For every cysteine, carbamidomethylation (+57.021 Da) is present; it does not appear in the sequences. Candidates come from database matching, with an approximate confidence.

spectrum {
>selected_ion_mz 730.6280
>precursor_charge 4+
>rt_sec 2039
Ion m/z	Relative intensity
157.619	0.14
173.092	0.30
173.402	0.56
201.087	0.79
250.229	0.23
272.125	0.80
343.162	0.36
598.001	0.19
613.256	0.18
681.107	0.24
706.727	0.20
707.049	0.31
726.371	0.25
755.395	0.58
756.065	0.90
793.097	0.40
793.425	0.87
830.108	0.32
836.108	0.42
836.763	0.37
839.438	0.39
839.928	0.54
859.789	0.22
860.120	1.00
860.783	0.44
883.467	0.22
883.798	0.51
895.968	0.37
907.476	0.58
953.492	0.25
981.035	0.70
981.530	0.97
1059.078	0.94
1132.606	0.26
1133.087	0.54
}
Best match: AEAAAEIM(+15.99)GVGLLGQHGTIHETEIASVAK [0.90]
Chemical formula: C125H207N35O43S | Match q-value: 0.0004 | From protein: D-alanyl-D-alanine carboxypeptidase (FEAC_08450, A0A0D8FWD0) | Location: 80-108 | Species: Ferrimicrobium acidiphilum | Measured neutral mass: 2918.483 Da
Explained peaks: a2 173.092, b2 201.087, b3 272.125, b4 343.162, prec-NH3⁴⁺ 726.371, y22³⁺ 755.395, y23³⁺ 793.097, y23³⁺ M+1 793.425, y24³⁺ 836.108, y16²⁺ 839.438, y25³⁺ 859.789, y26³⁺ 883.467, y26³⁺ M+1 883.798, y17²⁺ 895.968, y19²⁺ 981.035, y19²⁺ M+1 981.530, y21²⁺ 1059.078, y22²⁺ 1132.606

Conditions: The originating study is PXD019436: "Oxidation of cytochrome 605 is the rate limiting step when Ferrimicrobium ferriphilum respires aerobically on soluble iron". Sample: Ferrimicrobium acidiphilum DSM 19497. The sample: strain: DSM 19497; material: cells. Proteolysis was carried out with trypsin. Acquisition: HCD on Orbitrap Fusion.